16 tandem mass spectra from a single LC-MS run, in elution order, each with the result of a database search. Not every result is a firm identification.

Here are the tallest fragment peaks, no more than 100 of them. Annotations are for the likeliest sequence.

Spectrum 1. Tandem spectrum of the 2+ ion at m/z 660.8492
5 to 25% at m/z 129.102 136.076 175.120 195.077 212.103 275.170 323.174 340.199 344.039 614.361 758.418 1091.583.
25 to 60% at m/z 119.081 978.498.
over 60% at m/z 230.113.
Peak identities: 230.113 b2 | 978.498 y10 | 129.102 y1-H2O | 340.199 internal PNK | 614.361 y6 | 1091.583 y11 | 758.418 y8 | 212.103 b2-H2O | 136.076 immonium Y | 275.170 y3
Proposed peptide: TQIGYGSPNKAGK (fairly high)
PTMs: none
Chemical formula: C57H93N17O19
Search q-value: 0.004
From protein: Transketolase (SAMN04488557_3742, A0A1I7NVC2)

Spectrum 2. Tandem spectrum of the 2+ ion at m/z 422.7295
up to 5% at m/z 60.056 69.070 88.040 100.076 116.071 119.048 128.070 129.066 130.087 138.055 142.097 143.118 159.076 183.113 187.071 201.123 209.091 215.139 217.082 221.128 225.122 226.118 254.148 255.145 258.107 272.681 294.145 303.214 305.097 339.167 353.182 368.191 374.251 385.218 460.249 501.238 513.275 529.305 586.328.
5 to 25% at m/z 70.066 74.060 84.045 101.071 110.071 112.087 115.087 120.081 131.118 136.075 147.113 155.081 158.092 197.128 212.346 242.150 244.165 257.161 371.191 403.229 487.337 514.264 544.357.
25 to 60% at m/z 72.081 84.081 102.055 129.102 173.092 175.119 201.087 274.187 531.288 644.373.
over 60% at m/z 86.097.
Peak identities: 86.097 immonium L/I | 173.092 a2 | 175.119 y1 | 102.055 immonium E | 201.087 b2 | 274.187 y2 | 72.081 immonium V | 531.288 y4 | 644.373 y5 | 403.229 y3 | 514.264 y4-NH3 | 84.045 immonium E-H2O | 158.092 y1-NH3 | 242.150 internal IQ | 101.071 immonium Q | 371.191 internal EIQ | 257.161 y2-NH3 | 112.087 immonium R-NH3 | 385.218 y3-H2O | 258.107 internal QE | 513.275 y4-H2O | 353.182 internal EIQ-H2O
Proposed peptide: AEIQEVR (fairly high)
PTMs: none
Chemical formula: C35H61N11O13
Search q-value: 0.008
From protein: DNA-directed RNA polymerase subunit beta' (rpoC, N0BDJ5)

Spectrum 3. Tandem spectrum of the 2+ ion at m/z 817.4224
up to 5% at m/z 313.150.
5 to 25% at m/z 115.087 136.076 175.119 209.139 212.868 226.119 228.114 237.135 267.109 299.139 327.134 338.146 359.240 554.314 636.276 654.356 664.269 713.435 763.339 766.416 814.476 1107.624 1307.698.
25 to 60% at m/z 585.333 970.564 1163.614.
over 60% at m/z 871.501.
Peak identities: 871.501 y8 | 970.564 y9 | 585.333 y5 | 1107.624 y10 | 299.139 a2 | 136.076 immonium Y | 636.276 a5 | 209.139 internal HV-CO | 664.269 b5 | 338.146 internal AEH | 763.339 b6 | 1307.698 y12 | 327.134 b2 | 175.119 y1 | 359.240 y3 | 237.135 internal HV | 554.314 y10²⁺ | 654.356 y12²⁺ | 713.435 y6 | 814.476 y7 | 267.109 internal EH
Proposed peptide: YYAEHVGTKPEIAR (high)
PTMs: none
Chemical formula: C74H112N20O22
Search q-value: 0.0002
From protein: Glycine--tRNA ligase beta subunit (glyS, A0A1I7NQ94)

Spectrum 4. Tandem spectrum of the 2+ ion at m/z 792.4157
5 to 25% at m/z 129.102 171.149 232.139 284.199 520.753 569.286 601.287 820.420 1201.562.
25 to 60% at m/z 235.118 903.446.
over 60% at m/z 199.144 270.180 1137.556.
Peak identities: 1137.556 y11-CH4SO | 270.180 b3 | 199.144 b2 | 903.446 y9-CH4SO | 235.118 internal PH | 569.286 y11-CH4SO²⁺ | 601.287 y11²⁺ | 232.139 y2 | 171.149 a2 | 820.420 y8 | 1201.562 y11
Proposed peptide: VVALPHM[+15.9949]SSATIEGR (fairly high)
PTMs: oxidation on M7
Chemical formula: C67H114N20O22S
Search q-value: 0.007
From protein: Glyoxylate reductase (HYPDE_41643, N0BHT9)

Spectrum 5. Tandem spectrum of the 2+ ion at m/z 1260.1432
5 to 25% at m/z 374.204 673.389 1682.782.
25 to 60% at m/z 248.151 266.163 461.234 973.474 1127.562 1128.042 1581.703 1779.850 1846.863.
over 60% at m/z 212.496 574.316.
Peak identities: 574.316 y5 | 266.163 b2 | 461.234 y4 | 1779.850 y16 | 1127.562 y20²⁺ | 973.474 b17²⁺ | 248.151 b2-H2O | 1846.863 b16 | 673.389 y6 | 374.204 internal PIY
Proposed peptide: HKPIYTPHVDC[+57.0215]GDNIVVINAEK (low)

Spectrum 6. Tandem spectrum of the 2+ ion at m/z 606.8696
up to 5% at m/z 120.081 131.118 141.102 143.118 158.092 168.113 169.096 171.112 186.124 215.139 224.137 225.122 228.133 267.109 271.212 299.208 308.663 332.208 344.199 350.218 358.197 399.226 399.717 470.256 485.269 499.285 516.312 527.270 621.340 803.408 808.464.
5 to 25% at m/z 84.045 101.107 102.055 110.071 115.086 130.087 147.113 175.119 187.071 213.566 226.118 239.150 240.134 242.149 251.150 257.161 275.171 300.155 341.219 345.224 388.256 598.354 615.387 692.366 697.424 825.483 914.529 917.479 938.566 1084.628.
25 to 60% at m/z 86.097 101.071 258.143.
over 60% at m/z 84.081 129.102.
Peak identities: 84.081 immonium K-NH3 | 129.102 y1-H2O | 86.097 immonium L/I | 258.143 y2-NH3 | 101.071 immonium Q | 130.087 y1-NH3 | 147.113 y1 | 598.354 b6 | 84.045 immonium E-H2O | 697.424 b7 | 257.161 y2-H2O | 825.483 b8 | 914.529 y8 | 300.155 internal IGE | 275.171 y2 | 388.256 y3 | 341.219 internal LVQ | 1084.628 y10 | 101.107 a1 | 615.387 y5 | 938.566 b9 | 102.055 immonium E | 169.096 b2-NH3 | 271.212 a3 | 299.208 b3 | 485.269 b5 | 516.312 y4 | 499.285 y4-NH3 | 168.113 b2-H2O | 186.124 b2 | 228.133 internal GIG | 399.226 internal GELV
Proposed peptide: KGIGELVQLQK (high)
PTMs: none
Chemical formula: C54H97N15O16
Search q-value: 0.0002
From protein: Ribonuclease PH (rph, A0A1I7NTC7)

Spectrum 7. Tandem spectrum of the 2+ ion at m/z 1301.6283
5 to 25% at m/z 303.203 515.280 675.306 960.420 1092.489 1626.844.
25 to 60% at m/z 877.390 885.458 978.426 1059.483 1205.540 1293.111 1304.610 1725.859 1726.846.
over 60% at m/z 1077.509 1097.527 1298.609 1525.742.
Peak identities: 1525.742 y15 | 1097.527 y10 | 1298.609 y12 | 1077.509 b10 | 885.458 y8 | 1059.483 b10-H2O | 1304.610 b13 | 877.390 b8 | 1293.111 precursor-NH3²⁺ | 1725.859 y17 | 978.426 b9 | 515.280 b5 | 675.306 b6 | 1092.489 b21-NH3²⁺ | 960.420 b9-H2O | 303.203 y3
Proposed peptide: KVSAEC[+57.0215]MATVGAVSNPDHMNTVVGK (fairly high)
PTMs: carbamidomethylation on C6
Chemical formula: C107H180N32O37S3
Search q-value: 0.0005
From protein: Large ribosomal subunit protein uL2 (rplB, N0BCE6)

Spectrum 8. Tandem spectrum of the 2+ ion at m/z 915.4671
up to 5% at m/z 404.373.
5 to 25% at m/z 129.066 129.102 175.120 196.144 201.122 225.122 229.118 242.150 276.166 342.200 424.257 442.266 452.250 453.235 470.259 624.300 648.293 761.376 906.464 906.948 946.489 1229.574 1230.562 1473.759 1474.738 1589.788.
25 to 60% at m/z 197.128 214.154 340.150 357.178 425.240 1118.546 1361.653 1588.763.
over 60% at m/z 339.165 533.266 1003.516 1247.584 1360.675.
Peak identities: 1003.516 y9 | 1247.584 y11 | 339.165 b3-H2O | 533.266 y4 | 1360.675 y12 | 1118.546 y10 | 357.178 b3 | 214.154 a2 | 340.150 b3-NH3 | 1588.763 y14 | 761.376 y6 | 470.259 b4 | 276.166 y2 | 453.235 b4-NH3 | 648.293 y5 | 1229.574 y11-H2O | 946.489 y8 | 1473.759 y13 | 452.250 b4-H2O | 442.266 a4 | 242.150 b2 | 201.122 internal ID-CO | 229.118 internal ID | 342.200 internal IDI | 225.122 b2-NH3 | 1230.562 y11-NH3 | 906.464 precursor-H2O²⁺ | 175.120 y1 | 906.948 precursor-NH3²⁺ | 624.300 y11²⁺
Proposed peptide: QIDIIEDGGKIDQETR (high)
PTMs: none
Chemical formula: C76H128N22O30
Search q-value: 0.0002
From protein: Aspartyl/glutamyl-tRNA(Asn/Gln) amidotransferase subunit B (gatB, A0A1I7N123)

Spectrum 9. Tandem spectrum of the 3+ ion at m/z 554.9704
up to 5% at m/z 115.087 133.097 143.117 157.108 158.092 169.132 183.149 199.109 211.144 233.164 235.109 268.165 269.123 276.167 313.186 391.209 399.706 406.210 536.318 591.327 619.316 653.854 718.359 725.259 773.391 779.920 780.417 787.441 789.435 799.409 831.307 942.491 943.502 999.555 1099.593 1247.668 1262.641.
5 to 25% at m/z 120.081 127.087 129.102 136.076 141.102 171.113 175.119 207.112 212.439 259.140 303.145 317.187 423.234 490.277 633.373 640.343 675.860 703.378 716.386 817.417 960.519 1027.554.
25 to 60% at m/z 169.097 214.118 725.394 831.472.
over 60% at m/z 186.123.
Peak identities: 186.123 a2 | 725.394 y12²⁺ | 831.472 y7 | 214.118 b2 | 175.119 y1 | 633.373 y5 | 136.076 immonium Y | 675.860 y11²⁺ | 120.081 immonium F | 960.519 y8 | 259.140 y2-NH3 | 423.234 y3 | 207.112 internal AY-CO | 640.343 y10²⁺ | 171.113 internal VA | 490.277 internal VAYR | 716.386 y12-H2O²⁺ | 317.187 y5²⁺ | 313.186 b3 | 1099.593 y9-NH3 | 158.092 y1-NH3 | 183.149 internal PL-CO | 211.144 internal PL | 143.117 internal VA-CO | 406.210 y3-NH3 | 235.109 internal AY | 536.318 y4 | 1262.641 y10-NH3 | 276.167 y2 | 199.109 internal PT | 391.209 internal AYR | 157.108 y1-H2O
Proposed peptide: NVVAYREPTPLFTR (high)
PTMs: none
Chemical formula: C76H119N21O21
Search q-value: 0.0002
From protein: Ribonuclease E (rne, N0B2L6)

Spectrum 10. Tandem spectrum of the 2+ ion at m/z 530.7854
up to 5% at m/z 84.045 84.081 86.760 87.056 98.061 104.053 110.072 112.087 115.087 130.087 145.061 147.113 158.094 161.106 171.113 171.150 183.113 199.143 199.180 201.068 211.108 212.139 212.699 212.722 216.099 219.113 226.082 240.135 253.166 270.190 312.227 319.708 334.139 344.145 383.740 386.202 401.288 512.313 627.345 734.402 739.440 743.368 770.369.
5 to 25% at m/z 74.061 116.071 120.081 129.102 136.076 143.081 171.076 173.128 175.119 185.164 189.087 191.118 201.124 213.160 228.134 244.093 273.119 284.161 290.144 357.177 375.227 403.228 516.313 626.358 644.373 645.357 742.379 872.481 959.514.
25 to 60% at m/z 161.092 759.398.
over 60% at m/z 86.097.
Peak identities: 86.097 immonium L/I | 759.398 y6 | 161.092 a2 | 189.087 b2 | 516.313 y4 | 645.357 y5 | 173.128 internal SI-CO | 872.481 y7 | 74.061 a1 | 403.228 y3 | 357.177 internal INE | 290.144 y2 | 244.093 internal NE | 284.161 b3-H2O | 742.379 y6-NH3 | 171.076 b2-H2O | 273.119 y2-NH3 | 959.514 y8 | 201.124 internal SI | 228.134 internal IN | 627.345 y5-H2O | 270.190 internal LR | 84.045 immonium E-H2O | 112.087 immonium R-NH3 | 87.056 immonium N | 386.202 y3-NH3 | 183.113 internal SI-H2O | 226.082 internal NE-H2O | 216.099 internal NE-CO
Proposed peptide: TSINELLRD (high)
PTMs: none
Chemical formula: C44H77N13O17
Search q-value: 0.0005

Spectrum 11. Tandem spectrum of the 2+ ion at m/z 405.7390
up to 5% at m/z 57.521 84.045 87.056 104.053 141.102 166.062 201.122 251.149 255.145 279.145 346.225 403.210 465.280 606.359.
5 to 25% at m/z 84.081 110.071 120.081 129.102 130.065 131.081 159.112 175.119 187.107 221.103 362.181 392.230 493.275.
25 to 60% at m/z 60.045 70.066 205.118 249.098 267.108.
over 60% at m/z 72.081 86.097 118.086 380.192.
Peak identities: 72.081 immonium V | 380.192 b3 | 86.097 immonium L/I | 118.086 y1 | 267.108 b2 | 205.118 y2 | 249.098 b2-H2O | 60.045 immonium S | 362.181 b3-H2O | 493.275 b4 | 110.071 immonium H | 187.107 y2-H2O | 251.149 internal HL | 465.280 a4 | 606.359 b5 | 201.122 internal LS | 84.045 immonium E-H2O
Proposed peptide: EHLLLSV (high)
PTMs: none
Chemical formula: C37H63N9O11
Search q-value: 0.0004

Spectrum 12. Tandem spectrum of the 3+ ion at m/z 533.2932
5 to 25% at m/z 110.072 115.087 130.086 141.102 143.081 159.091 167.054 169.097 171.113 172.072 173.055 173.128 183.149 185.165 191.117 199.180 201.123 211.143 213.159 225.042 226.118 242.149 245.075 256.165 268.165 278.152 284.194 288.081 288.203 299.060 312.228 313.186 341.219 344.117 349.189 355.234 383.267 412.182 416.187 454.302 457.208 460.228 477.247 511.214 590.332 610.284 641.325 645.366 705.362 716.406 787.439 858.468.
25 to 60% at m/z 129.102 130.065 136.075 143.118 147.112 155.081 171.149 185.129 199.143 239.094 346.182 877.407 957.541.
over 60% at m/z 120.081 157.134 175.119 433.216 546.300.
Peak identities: 129.102 y1-H2O | 147.112 y1 | 199.143 b2 | 171.149 a2 | 877.407 y8 | 349.189 y3 | 312.228 b3 | 590.332 y5 | 130.086 y1-NH3 | 278.152 y2 | 477.247 y4 | 454.302 b5 | 383.267 b4 | 705.362 y6
Proposed peptide: VVIAAPGLGDDIQAMK (high)
PTMs: none
Chemical formula: C70H120N18O22S
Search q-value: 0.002
From protein: LAO/AO transporter ATPase (HYPDE_33438, N0BE07)

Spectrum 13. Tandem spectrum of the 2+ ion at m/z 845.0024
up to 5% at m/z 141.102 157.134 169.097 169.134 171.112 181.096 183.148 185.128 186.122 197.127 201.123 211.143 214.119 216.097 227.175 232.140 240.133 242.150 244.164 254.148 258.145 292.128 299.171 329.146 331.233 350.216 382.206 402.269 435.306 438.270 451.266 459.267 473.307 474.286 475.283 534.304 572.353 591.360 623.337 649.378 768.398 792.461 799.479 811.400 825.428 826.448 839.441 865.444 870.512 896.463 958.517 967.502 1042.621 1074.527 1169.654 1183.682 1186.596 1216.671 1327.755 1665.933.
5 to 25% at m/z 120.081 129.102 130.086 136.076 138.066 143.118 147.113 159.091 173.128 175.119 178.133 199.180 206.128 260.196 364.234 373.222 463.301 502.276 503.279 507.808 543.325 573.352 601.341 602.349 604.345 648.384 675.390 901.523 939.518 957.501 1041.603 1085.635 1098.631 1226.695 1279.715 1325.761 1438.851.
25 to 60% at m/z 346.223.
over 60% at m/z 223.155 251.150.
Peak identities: 223.155 a2 | 251.150 b2 | 129.102 y1-H2O | 1438.851 y16 | 1226.695 y14 | 147.113 y1 | 573.352 b6-H2O | 1098.631 y12 | 130.086 y1-NH3 | 463.301 b4 | 1041.603 y11 | 260.196 y2 | 648.384 b7 | 402.269 y4 | 331.233 y3 | 242.150 internal IGA | 350.216 b3 | 435.306 a4 | 591.360 b6 | 299.171 internal IGAG
Proposed peptide: HLVIGAGPIGLAMGAALK (fairly high)
PTMs: none
Chemical formula: C77H133N21O19S
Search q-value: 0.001
From protein: Trimethylamine monooxygenase (HYPDE_37658, N0B851)

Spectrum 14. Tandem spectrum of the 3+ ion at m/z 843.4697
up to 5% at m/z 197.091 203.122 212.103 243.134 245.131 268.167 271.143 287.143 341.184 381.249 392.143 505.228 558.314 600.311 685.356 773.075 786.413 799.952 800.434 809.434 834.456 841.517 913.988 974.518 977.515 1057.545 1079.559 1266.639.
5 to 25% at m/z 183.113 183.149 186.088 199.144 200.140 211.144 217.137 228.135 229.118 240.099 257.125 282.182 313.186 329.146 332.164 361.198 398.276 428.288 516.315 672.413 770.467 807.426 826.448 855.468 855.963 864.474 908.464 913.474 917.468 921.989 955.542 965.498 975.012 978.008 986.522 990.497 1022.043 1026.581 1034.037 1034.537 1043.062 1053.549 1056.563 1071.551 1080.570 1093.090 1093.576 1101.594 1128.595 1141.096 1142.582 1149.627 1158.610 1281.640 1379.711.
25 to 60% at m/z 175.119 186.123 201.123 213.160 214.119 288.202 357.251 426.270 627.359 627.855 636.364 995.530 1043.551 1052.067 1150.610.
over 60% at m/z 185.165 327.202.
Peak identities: 327.202 b3 | 185.165 a2 | 214.119 internal VN | 186.123 internal VN-CO | 213.160 b2 | 636.364 y11²⁺ | 995.530 y17²⁺ | 201.123 internal LS | 288.202 y2 | 627.855 y11-NH3²⁺ | 1043.551 y18-NH3²⁺ | 1052.067 y18²⁺ | 426.270 b4 | 627.359 y11-H2O²⁺ | 175.119 y1 | 855.963 y15-NH3²⁺ | 398.276 a4 | 672.413 y5 | 1043.062 y18-H2O²⁺ | 986.522 y17-H2O²⁺ | 1149.627 y20-H2O²⁺ | 864.474 y15²⁺ | 1158.610 y20²⁺ | 855.468 y15-H2O²⁺ | 913.474 b8-NH3 | 313.186 internal VNV | 229.118 internal VE | 1056.563 b19²⁺ | 1093.090 y19-NH3²⁺ | 1101.594 y19²⁺ | 516.315 y4 | 921.989 y16²⁺ | 183.113 internal LS-H2O | 826.448 y7-H2O | 799.952 y14²⁺ | 243.134 internal EI | 392.143 internal FDE | 685.356 y12-NH3²⁺ | 834.456 b15-NH3²⁺ | 505.228 internal IFDE
Proposed peptide: IVNVIFDEIVDALSRGDRVELR (high)
PTMs: none
Chemical formula: C111H186N32O35
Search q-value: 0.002
From protein: Integration host factor subunit beta (ihfB, A0A1I7MV23)

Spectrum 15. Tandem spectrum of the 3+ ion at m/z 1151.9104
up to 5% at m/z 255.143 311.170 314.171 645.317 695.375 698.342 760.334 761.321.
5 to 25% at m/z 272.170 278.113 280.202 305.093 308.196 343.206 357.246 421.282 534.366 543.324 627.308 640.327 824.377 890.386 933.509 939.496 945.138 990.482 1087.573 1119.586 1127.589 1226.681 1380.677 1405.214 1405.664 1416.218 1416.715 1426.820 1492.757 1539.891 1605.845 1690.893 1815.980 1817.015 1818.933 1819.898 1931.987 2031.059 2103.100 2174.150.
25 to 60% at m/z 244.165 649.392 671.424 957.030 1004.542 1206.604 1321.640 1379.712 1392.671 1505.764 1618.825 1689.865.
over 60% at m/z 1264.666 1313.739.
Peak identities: none
Proposed peptide: no confident match

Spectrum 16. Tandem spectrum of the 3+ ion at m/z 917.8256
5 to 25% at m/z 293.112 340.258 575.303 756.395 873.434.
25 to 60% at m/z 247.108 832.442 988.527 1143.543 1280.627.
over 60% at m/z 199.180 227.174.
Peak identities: 227.174 b2 | 199.180 a2 | 832.442 y8 | 988.527 y10 | 1280.627 y12 | 293.112 internal YE | 340.258 b3 | 575.303 y5
Proposed peptide: ILLPMINEAVYTLYEGVGTVEAIDK (fairly high)
PTMs: none
Chemical formula: C126H203N27O39S
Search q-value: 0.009
From protein: 3-hydroxyacyl-CoA dehydrogenase NAD-binding protein (HYPDE_40953, N0B8A9)

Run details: The sample comes from Hyphomicrobium sp. MC8b. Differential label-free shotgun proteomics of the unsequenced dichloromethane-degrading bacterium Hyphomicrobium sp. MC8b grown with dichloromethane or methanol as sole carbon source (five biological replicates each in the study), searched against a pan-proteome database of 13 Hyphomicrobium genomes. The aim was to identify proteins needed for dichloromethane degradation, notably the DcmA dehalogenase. Experimental condition: strain: MC8b; material: cells; medium: mineral minimal medium; time: exponential phase; genome: PRJEB40967. Digestion enzyme: trypsin. Recorded on Q Exactive HF.